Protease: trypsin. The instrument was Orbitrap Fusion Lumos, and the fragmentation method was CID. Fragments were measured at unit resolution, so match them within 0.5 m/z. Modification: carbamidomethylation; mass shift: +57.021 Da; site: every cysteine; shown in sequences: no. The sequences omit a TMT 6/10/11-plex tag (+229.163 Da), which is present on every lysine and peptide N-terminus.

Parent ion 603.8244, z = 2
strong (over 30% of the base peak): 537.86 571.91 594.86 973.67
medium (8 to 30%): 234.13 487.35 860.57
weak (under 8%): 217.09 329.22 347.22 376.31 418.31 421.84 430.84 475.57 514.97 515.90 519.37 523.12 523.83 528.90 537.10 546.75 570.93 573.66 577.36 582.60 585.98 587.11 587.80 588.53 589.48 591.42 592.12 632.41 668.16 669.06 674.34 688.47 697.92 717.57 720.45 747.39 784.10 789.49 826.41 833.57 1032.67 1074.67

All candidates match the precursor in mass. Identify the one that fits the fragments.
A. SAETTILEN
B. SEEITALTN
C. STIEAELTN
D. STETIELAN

Answer: B (SEEITALTN).

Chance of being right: 99%
What each peak is: 234.13 y2+ | 347.22 y3+ | 519.37 y5+ | 594.86 parent-H2O++ | 688.47 b4+ | 789.49 b5+ | 860.57 b6+ | 973.67 b7+ | 1074.67 b8+